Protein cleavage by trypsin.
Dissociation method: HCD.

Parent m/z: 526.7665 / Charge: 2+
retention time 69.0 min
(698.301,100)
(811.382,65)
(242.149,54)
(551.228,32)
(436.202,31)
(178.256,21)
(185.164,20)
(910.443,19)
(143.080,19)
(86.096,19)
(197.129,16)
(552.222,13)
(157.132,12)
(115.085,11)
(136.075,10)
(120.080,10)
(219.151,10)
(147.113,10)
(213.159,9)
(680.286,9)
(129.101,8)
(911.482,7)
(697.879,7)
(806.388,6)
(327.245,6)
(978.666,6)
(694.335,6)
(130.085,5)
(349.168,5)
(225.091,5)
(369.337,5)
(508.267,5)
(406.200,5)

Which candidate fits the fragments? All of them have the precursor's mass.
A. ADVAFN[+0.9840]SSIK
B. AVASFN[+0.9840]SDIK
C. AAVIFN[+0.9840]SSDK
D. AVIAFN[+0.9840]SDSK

C fits best. Compare the matched b and y ions: 1 for A, 4 for B, 10 for C and 5 for D.

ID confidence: very strong, 99%
What each peak is: {"L/I immonium": 86.096, "a2": 115.085, "F immonium": 120.080, "y1-18": 129.101, "y1-17": 130.085, "b2": 143.080, "y1": 147.113, "VI-28 internal": 185.164, "VI internal": 213.159, "b3": 242.149, "y3": 349.168, "y7^2": 406.200, "y4": 436.202, "y5": 551.228, "y6-18": 680.286, "y6": 698.301, "y7": 811.382, "y8": 910.443}